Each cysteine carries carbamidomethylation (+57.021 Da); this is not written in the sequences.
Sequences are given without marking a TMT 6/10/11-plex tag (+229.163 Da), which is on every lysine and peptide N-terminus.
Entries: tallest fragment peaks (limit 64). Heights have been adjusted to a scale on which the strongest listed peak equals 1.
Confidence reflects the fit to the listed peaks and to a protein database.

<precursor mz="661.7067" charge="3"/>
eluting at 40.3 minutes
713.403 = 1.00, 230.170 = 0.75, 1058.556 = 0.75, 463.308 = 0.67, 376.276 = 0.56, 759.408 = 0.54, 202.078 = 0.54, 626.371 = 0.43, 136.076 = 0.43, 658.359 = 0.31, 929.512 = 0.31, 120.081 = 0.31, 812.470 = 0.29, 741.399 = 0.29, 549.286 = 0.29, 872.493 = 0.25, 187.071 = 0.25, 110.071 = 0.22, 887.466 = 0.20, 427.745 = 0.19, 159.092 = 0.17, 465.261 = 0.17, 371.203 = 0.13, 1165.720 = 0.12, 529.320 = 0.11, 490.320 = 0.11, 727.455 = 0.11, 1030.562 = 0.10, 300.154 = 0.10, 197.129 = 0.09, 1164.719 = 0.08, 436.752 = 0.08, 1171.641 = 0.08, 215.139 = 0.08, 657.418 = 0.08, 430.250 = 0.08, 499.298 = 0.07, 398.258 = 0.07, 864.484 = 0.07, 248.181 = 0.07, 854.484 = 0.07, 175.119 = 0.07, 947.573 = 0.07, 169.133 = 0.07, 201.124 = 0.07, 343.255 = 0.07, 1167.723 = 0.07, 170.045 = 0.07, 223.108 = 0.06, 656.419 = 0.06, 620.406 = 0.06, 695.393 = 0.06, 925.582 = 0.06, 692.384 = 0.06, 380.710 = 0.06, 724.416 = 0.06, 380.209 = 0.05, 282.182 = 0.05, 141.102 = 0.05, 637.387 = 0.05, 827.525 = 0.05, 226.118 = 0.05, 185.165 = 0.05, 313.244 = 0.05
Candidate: AEVETLGELVSYSK
Certainty: confident
Other contenders: none
Modifications: only the fixed ones | Calculated mass: 1982.0978 Da | Precursor error: +0.3 ppm | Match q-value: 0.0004 | Precursor neutral mass: 1982.098 Da | Termini: one end was not made by the enzyme | Order not fixed by the main ion series: A1-E2
Peak assignments: 136.076 (imm Y), 187.071 (GE internal), 197.129 (TL-H2O internal), 215.139 (TL internal), 230.170 (whole tag), 300.154 (LGE internal), 376.276 (y1), 430.250 (b2), 463.308 (y2), 529.320 (b3), 626.371 (y3), 658.359 (b4), 695.393 (y4-H2O), 713.403 (y4), 741.399 (b5-H2O), 759.408 (b5), 812.470 (y5), 854.484 (b6-H2O), 872.493 (b6), 929.512 (b7), 1030.562 (a8), 1058.556 (b8), 1171.641 (b9)

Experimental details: The analysed material came from Chryseobacterium sp. P567. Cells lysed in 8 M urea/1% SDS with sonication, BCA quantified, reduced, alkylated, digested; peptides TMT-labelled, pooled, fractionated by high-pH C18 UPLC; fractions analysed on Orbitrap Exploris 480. Experimental condition: strain: WX1; material: cells; time: 24 h; medium: doxycycline degradation medium. The peptides result from digestion with trypsin. Instrument: Orbitrap Exploris 480 (fragmentation by HCD).